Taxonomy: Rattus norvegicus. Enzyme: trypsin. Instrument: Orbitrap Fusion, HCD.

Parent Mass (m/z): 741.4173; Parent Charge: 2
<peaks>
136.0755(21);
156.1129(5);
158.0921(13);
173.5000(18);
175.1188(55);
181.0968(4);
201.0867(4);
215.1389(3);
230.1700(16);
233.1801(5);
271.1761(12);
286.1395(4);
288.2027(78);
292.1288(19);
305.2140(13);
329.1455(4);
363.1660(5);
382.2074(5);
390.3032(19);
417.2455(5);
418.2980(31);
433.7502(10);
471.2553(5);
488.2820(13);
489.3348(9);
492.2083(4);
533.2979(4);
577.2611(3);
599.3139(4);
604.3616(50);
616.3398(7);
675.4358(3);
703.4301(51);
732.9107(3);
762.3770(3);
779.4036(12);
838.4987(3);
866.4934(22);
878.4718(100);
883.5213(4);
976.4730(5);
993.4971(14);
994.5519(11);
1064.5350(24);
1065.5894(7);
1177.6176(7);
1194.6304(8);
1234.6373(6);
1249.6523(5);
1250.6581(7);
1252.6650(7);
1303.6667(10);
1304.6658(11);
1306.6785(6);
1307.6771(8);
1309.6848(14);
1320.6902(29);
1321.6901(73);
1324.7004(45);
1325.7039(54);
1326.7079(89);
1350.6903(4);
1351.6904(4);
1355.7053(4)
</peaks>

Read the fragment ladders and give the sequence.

With m/z 741.4173 and charge 2+, the precursor has a neutral mass of 1480.820 Da.

Here is the y series, read from the C-terminus and starting from water plus a proton (19.018):
y1 175.1188: +156.1010 = R
y2 288.2027: +113.0839 = L/I
y3 417.2455: +129.0428 = E
y4 488.2820: +71.0365 = A
y5 616.3398: +128.0578 = Q
y6 779.4036: +163.0638 = Y
y7 878.4718: +99.0682 = V
y8 993.4971: +115.0253 = D
y9 1064.5350: +71.0379 = A
Subtract the last y ion from the whole peptide (MH+): 417.29 = L/I with the terminal +304.21

b series, N-terminal end first, starting from the mass of a proton (1.007):
b1 418.2980: +417.2907 = L/I with the terminal +304.21
b2 489.3348: +71.0368 = A
b3 604.3616: +115.0268 = D
b4 703.4301: +99.0685 = V
b5 866.4934: +163.0633 = Y
b6 994.5519: +128.0585 = Q
b7 1065.5894: +71.0375 = A
b8 1194.6304: +129.0410 = E
Beyond the last b ion, up to the whole peptide (MH+, less water): 269.19 = a gap that fits L/I + R (order open)

Matched to (+304.21)-LADVYQAELR, 1480.821 Da calc. The steps do not tell L from I, so the letters chosen there are not shown by the ladders.

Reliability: confident, 99%
Ion assignments:
878.4718	y7
288.2027	y2
175.1188	y1
703.4301	b4
604.3616	b3
418.2980	b1
1064.5350	y9
866.4934	b5
136.0755	imm(Y)
292.1288	internal YQ
390.3032	a1
993.4971	y8
305.2140	cleaved tag
488.2820	y4
158.0921	y1-NH3
271.1761	y2-NH3
779.4036	y6
994.5519	b6
489.3348	b2
1194.6304	b8
616.3398	y5
1065.5894	b7
471.2553	y4-NH3
976.4730	y8-NH3
363.1660	internal YQA
417.2455	y3
286.1395	internal ADV
492.2083	internal YQAE
329.1455	internal QAE
201.0867	internal AE
599.3139	y5-NH3
675.4358	a4
762.3770	y6-NH3
838.4987	a5
732.9107	p-NH3++